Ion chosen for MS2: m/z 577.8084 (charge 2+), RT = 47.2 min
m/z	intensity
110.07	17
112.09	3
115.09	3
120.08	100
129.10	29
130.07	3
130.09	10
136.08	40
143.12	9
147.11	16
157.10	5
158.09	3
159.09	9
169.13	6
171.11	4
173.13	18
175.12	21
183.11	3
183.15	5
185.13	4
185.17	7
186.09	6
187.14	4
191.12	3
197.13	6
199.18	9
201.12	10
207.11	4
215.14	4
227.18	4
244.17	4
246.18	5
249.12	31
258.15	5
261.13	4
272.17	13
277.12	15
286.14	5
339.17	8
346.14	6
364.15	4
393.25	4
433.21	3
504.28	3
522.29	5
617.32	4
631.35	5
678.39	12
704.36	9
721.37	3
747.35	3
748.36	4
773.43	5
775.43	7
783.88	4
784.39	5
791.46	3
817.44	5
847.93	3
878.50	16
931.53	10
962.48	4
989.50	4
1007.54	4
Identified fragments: 120.08 imm. F | 129.10 y1-H2O | 130.09 y1-NH3 | 147.11 y1 | 246.18 y2 | 249.12 a2 | 258.15 int SLG | 277.12 b2 | 286.14 int GVE | 346.14 b3-H2O | 364.15 b3 | 393.25 y3 | 433.21 int GVEF | 504.28 y4-H2O | 522.29 y4 | 678.39 y6 | 791.46 y7 | 878.50 y8 | 1007.54 y9
Ranking:
1. FESLGVEFVK | 99%
Modified residues: none
Formula: C55H83N11O16
Explained intensity: 47%
Backbone bonds with an ion: 8 of 9
Measured neutral mass: 1153.602 Da

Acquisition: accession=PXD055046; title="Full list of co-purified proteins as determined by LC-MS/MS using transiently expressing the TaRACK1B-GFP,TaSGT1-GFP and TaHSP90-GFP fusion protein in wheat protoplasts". Taxon: Triticum aestivum. Recorded for this sample: material: protoplasts; genotype: transient expression of TaSGT1-GFP; treatment: bait TaSGT1-GFP; time: 16 h after transfection; extract: immunoprecipitation eluate. Proteolysis: trypsin. These are HCD spectra.